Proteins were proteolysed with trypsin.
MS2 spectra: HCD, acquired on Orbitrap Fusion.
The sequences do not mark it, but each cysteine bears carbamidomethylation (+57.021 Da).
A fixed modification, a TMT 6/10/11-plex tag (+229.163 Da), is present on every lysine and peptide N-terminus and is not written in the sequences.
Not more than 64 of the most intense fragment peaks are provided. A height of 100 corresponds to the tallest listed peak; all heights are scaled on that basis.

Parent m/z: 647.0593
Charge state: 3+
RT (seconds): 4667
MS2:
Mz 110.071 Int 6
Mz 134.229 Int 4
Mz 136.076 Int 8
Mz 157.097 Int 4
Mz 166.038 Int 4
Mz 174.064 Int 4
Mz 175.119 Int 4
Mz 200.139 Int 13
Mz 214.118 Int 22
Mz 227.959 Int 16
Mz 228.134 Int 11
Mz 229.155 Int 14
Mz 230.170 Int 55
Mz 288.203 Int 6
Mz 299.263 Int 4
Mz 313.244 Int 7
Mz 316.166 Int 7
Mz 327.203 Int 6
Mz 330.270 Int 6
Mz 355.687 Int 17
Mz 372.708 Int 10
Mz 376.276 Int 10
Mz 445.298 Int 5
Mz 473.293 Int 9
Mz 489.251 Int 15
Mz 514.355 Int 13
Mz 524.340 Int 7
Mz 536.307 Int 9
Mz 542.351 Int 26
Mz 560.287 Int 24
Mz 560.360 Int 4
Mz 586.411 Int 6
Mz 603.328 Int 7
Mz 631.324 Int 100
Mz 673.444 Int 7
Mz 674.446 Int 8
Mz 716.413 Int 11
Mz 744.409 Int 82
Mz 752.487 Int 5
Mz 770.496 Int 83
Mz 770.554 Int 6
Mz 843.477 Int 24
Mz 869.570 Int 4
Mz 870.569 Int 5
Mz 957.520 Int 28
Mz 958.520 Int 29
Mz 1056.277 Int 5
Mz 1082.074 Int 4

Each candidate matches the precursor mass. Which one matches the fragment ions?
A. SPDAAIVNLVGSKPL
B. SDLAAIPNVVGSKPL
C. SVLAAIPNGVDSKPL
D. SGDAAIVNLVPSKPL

Result: D, SGDAAIVNLVPSKPL. The b and y ion matches total 3 for A, 3 for B, 3 for C and 11 for D.

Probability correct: 0.99
Ion assignments: 200.139: internal NL-CO; 214.118: internal VN; 228.134: internal NL; 229.155: y(2); 230.170: intact tag; 327.203: internal IVN; 445.298: internal SK; 489.251: b(3); 524.340: internal PSK-H2O; 542.351: internal PSK; 560.287: b(4); 586.411: y(3); 603.328: a(5); 631.324: b(5); 673.444: y(4); 716.413: a(6); 744.409: b(6); 752.487: y(5)-H2O; 770.496: y(5); 843.477: b(7); 869.570: y(6); 957.520: b(8); 958.520: b(8) 13C